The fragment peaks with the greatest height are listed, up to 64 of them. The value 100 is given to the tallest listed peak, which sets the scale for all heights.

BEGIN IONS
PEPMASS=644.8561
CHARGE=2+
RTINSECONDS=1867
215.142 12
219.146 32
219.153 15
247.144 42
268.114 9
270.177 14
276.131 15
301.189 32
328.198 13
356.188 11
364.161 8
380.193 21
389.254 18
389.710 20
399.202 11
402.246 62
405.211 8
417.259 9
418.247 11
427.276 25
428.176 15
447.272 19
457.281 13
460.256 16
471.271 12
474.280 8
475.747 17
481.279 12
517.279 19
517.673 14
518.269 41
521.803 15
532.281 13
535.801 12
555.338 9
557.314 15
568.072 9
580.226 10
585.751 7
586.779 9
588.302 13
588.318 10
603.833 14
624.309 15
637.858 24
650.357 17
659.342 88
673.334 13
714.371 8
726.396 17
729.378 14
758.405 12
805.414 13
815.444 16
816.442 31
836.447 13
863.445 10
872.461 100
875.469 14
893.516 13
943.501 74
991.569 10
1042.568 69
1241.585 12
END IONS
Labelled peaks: y4 402.246, y5 517.279, y6 588.302, y7 659.342, y8 758.405, y9 815.444, y10 872.461, y11 943.501, y12 1042.568, b2 247.144, b5 474.280, b3-H2O 328.198, a2 219.146
Match: FVVAGGVAAN(deam)GAVR [confident, 99%]
Chemical formula: C57H93N17O17; Monoisotopic mass: 1287.6935 Da; Mass error: +3.2 ppm; Cleavages seen: 9 of 13; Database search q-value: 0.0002; Protein match: tRNA N6-adenosine threonylcarbamoyltransferase (tsaD, Q9ABZ9); Species: Caulobacter vibrioides; Precursor neutral mass: 1287.698 Da; Order not shown by the fragments: F1-V2, G11-R14

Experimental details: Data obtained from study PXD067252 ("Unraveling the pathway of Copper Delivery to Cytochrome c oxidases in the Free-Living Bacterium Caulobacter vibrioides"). The sample under study is from Caulobacter vibrioides NA1000. Recorded for this sample: strain: NA1000; material: whole cells. Digested with trypsin. Run on timsTOF Pro.